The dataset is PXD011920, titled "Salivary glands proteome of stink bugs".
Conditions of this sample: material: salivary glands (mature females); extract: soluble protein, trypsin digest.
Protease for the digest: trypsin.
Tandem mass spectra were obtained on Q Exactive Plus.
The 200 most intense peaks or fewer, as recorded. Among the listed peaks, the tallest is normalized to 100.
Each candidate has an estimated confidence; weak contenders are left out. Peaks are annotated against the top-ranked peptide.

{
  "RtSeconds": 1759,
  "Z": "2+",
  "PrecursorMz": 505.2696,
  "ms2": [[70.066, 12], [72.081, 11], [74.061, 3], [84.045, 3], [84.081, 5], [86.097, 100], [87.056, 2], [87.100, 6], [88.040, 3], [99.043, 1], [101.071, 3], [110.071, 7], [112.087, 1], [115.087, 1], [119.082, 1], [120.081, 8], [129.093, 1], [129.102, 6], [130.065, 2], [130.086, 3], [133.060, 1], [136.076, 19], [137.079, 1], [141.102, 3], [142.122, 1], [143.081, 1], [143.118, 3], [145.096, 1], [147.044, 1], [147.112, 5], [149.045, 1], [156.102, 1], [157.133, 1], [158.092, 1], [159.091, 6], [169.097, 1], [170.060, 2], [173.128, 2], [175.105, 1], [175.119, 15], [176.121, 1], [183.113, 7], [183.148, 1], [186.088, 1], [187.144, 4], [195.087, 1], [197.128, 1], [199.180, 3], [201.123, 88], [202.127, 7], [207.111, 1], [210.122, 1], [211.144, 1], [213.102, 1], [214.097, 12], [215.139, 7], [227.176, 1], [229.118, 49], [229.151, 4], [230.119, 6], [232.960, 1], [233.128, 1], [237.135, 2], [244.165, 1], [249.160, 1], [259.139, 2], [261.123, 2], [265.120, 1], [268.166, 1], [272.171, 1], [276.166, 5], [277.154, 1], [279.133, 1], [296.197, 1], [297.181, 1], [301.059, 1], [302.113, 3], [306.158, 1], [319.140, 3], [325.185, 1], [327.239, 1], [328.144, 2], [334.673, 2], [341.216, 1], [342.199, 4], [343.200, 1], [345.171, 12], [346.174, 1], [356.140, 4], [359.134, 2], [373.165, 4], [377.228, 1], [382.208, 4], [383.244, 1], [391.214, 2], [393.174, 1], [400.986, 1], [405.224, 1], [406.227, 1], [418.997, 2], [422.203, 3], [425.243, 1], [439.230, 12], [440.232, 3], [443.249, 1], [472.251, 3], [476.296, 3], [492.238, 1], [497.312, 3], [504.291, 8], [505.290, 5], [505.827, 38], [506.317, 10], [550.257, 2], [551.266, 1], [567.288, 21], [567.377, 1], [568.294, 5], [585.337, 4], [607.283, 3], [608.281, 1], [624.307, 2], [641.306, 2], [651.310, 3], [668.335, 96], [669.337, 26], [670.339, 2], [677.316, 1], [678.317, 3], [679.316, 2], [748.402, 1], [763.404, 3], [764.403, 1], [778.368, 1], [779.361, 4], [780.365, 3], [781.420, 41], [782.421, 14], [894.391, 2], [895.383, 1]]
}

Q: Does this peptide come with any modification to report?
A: Modifications to report: none.

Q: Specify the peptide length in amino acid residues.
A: 8 residues in total.

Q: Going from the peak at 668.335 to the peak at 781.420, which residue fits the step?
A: The match is leucine or isoleucine (L/I): gap 113.085, residue mass 113.084.

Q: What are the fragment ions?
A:
- imm(T), 74.06
- imm(Q-NH3), 84.05
- imm(L/I), 86.10
- imm(L/I) iso1, 87.10
- a1, 88.04
- imm(Q), 101.07
- imm(R-NH3), 112.09
- imm(Y), 136.08
- imm(Y) iso1, 137.08
- y1-NH3, 158.09
- y1, 175.12
- y1 iso1, 176.12
- internal-IT-CO, 187.14
- internal-IT-H2O, 197.13
- internal-LI-CO, 199.18
- a2, 201.12
- a2 iso1, 202.13
- internal-IT, 215.14
- internal-LI, 227.18
- b2, 229.12
- b2 iso1, 230.12
- y2-NH3, 259.14
- internal-YT, 265.12
- y2, 276.17
- internal-ITQ-H2O, 325.19
- y5 2+, 334.67
- b3, 342.20
- internal-ITQ, 343.20
- y6-H2O 2+, 382.21
- y6 2+, 391.21
- internal-TQY, 393.17
- y3-NH3, 422.20
- b4-H2O, 425.24
- y3, 439.23
- y3 iso1, 440.23
- b4, 443.25
- y4-NH3, 550.26
- y4-NH3 iso1, 551.27
- y4, 567.29
- y4 iso1, 568.29
- y5-NH3, 651.31
- y5, 668.34
- y5 iso1, 669.34
- y5 iso2, 670.34
- y6-H2O, 763.40
- y6-H2O iso1, 764.40
- y6, 781.42
- y6 iso1, 782.42

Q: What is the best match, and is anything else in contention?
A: DLITQYTR, probability 0.99

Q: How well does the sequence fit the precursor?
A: That is an error of +0.6 ppm, since the calculated m/z is 505.2693.